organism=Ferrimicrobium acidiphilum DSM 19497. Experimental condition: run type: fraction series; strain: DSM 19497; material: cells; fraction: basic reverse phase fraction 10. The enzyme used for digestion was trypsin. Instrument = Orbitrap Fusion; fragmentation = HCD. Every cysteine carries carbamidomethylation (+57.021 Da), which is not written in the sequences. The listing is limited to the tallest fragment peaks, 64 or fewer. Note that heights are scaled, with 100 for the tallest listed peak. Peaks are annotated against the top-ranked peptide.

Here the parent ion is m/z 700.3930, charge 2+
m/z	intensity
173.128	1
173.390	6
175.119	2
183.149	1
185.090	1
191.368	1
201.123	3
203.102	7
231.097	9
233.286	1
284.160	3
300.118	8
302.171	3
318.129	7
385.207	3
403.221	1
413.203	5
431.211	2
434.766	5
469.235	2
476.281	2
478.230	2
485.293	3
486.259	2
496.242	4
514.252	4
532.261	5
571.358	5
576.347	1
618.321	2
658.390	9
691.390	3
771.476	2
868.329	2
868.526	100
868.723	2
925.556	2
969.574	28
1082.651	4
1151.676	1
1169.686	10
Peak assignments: y1 +R = 175.119 | y5 = 571.358 | y6 +S = 658.390 | y7 +I = 771.476 | y8 +P = 868.526 | y8(2+) = 434.766 | y9 +T = 969.574 | y9(2+) = 485.293 | y10 +L = 1082.651 | y11 +S = 1169.686 | b2 +TE = 231.097 | b3 +S = 318.129 | b4 +L = 431.211 | b5 +T = 532.261 | y9-H2O(2+) = 476.281 | y11-H2O = 1151.676 | y11-H2O(2+) = 576.347 | b3-H2O = 300.118 | b4-H2O = 413.203 | b5-H2O = 514.252 | a2 = 203.102 | a4 = 403.221 | parent-H2O(2+) = 691.390 | int. SL-CO = 173.128 | int. SL = 201.123 | int. SLT-H2O = 284.160 | int. SLT = 302.171 | int. SPLS = 385.207
Interpretation: TESLTPISPLSVR (prob. 99%)
Modified residues: none; Formula: C61H106N16O21; Theoretical neutral mass: 1398.7718 Da; Precursor mass error: -0.3 ppm; Bond coverage: 8 of 12; Protein match: NAD dependent epimerase/dehydratase family protein (FEAC_10160, A0A0D8FYD1); Residues: 17-29; Organism: Ferrimicrobium acidiphilum; Specificity: one end was not made by the enzyme